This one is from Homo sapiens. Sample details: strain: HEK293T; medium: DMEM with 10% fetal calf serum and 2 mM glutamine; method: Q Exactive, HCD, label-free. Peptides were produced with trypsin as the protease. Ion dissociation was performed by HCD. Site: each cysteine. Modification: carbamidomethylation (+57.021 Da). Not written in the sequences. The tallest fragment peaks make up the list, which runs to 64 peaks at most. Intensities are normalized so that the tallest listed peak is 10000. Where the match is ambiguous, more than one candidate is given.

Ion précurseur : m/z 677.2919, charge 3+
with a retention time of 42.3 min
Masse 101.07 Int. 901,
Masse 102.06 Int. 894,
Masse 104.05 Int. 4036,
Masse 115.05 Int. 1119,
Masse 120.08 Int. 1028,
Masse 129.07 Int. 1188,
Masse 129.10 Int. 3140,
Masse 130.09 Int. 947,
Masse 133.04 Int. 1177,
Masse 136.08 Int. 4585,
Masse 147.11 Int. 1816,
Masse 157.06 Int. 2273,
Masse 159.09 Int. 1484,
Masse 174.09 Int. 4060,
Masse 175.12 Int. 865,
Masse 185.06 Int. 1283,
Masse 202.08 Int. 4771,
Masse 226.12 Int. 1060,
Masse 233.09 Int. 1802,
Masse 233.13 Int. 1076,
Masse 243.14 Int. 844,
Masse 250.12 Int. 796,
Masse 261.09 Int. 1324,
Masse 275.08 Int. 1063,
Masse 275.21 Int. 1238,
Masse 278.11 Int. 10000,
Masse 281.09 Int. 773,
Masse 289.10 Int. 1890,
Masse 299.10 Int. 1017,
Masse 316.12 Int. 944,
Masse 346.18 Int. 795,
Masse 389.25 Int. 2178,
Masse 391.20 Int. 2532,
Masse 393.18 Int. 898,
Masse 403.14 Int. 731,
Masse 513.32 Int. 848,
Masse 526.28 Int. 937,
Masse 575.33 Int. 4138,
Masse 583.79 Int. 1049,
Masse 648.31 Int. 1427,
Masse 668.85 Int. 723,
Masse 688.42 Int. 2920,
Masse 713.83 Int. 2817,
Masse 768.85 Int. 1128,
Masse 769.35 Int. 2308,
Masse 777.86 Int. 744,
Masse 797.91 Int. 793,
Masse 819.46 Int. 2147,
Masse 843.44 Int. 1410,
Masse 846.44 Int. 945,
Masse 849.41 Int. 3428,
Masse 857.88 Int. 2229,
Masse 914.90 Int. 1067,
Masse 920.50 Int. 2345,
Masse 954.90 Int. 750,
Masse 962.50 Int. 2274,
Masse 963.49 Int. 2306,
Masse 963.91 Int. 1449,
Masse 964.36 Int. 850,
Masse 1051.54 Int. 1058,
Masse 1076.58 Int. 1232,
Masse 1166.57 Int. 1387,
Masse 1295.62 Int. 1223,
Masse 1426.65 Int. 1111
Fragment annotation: 147.11 -> y1, 275.21 -> y2, 389.25 -> y3, 575.33 -> y4, 688.42 -> y5, 819.46 -> y6, 920.50 -> y7, 1051.54 -> y8, 1166.57 -> y9, 583.79 -> y9^2, 1295.62 -> y10, 648.31 -> y10^2, 1426.65 -> y11, 713.83 -> y11^2, 777.86 -> y12^2, 857.88 -> y13^2, 914.90 -> y14^2, 202.08 -> b2, 316.12 -> b3, 129.10 -> y1-H2O, 130.09 -> y1-NH3, 768.85 -> y12-H2O^2, 769.35 -> y12-NH3^2, 185.06 -> b2-NH3, 299.10 -> b3-NH3, 174.09 -> a2, 233.09 -> int(MT), 243.14 -> int(NK), 275.08 -> int(NC), 289.10 -> int(CQ), 403.14 -> int(NCQ), 101.07 -> Imm-Q, 102.06 -> Imm-E, 104.05 -> Imm-M, 133.04 -> Imm-C(cam), 159.09 -> Imm-W
Leading candidate: NSNCQMEDMTMLWNKK
Conf.: very strong, 99%
Close rivals: n/a
Molecular formula: C82H132N24O28S4 | Calculated monoisotopic mass: 2028.8526 Da | Matched intensity: 58% | Bond coverage: 14 of 15 | Protein: Zinc finger protein 106 (ZNF106, Q9H2Y7) | Protein positions: 251-266 | Stretches of unproven order: N1-S2